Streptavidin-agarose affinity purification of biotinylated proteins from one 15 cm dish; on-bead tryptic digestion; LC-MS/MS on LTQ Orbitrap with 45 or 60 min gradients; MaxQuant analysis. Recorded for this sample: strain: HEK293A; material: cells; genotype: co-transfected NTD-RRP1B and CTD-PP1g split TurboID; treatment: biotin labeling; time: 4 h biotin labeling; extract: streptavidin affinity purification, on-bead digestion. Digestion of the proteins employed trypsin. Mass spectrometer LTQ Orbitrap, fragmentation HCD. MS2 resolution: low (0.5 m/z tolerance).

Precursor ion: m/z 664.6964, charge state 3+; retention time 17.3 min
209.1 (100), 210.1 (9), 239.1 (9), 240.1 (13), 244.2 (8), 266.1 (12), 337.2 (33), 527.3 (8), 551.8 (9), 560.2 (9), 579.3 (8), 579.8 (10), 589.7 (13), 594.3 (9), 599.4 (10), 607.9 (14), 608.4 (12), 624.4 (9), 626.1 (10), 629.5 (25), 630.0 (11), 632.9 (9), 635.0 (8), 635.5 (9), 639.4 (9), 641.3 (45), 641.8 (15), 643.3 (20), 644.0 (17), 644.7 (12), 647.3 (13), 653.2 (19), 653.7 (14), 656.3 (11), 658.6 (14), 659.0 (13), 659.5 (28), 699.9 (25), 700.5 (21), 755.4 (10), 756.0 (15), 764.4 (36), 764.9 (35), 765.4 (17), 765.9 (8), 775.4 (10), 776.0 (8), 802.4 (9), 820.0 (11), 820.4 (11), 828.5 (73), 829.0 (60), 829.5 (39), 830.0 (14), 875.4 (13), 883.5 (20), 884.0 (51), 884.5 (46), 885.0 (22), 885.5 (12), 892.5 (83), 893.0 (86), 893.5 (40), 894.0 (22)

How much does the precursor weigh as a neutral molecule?
Evaluating 3 × (m/z − 1.00728) gives 1991.067 Da.

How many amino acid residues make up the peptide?
It has 17 residues.

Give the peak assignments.
209.1 -> b2, 893.0 -> y15^2, 828.5 -> y14^2, 641.3 -> y16^3, 764.4 -> y13^2, 337.2 -> b3, 659.5 -> y5, 699.9 -> y12^2, 643.3 -> y11^2, 607.9 -> y10^2, 594.3 -> b5

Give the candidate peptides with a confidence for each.
AHQKELAAQLNEEAKRR (0.99)

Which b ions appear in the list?
b2, b3 and b5.

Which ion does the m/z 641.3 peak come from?
The peak at m/z 641.3 comes from y16^3, that is, the last 16 residues (HQKELAAQLNEEAKRR), charge 3+.

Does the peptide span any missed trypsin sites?
3 missed, following K4, K15 and R16.